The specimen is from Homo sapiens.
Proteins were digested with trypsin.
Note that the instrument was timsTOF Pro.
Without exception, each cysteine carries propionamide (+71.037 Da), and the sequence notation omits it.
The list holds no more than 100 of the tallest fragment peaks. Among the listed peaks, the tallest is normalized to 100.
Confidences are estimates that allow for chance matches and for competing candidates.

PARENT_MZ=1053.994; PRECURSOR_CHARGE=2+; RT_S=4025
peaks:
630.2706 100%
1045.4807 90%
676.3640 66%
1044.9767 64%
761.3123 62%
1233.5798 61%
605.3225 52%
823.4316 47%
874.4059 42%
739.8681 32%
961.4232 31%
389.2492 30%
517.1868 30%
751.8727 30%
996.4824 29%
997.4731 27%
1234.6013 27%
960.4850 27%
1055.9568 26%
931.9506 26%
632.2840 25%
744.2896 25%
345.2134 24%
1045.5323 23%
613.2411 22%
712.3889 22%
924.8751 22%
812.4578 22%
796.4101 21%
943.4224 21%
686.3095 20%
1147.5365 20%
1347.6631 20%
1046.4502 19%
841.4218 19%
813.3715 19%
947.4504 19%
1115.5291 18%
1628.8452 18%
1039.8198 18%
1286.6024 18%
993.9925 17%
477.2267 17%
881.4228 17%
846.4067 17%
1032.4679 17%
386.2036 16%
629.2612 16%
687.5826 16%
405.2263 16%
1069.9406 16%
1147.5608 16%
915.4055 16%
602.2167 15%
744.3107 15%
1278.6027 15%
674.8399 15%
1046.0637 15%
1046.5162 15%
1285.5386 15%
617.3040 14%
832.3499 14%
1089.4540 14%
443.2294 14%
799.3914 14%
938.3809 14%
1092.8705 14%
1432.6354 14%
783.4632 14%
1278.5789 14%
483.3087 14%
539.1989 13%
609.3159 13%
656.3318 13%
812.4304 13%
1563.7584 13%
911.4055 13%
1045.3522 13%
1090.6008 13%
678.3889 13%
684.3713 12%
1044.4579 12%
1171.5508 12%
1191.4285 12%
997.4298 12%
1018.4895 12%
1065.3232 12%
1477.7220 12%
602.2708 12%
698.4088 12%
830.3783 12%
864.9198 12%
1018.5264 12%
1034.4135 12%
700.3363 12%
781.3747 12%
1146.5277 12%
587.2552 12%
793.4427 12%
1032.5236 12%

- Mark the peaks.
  [(386.2036, "internal-TGNL"), (389.2492, "y3"), (517.1868, "b5"), (605.3225, "y5"), (613.2411, "b6-NH3"), (617.3040, "y11++"), (630.2706, "b6"), (676.3640, "y6"), (744.2896, "b7-NH3"), (761.3123, "b7"), (823.4316, "y7"), (874.4059, "b8"), (881.4228, "y16++"), (931.9506, "y17++"), (943.4224, "b9-H2O"), (960.4850, "y8"), (961.4232, "b9"), (996.4824, "y18++"), (1044.9767, "prec-H2O++"), (1045.4807, "prec-NH3++"), (1233.5798, "y11"), (1477.7220, "y13")]

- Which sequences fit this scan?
  DETGNLMISEGHFASETIR
Estimated confidence: 99%

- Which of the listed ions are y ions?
  y3, y5, y6, y7, y8, y11, y13, y16, y17 and y18.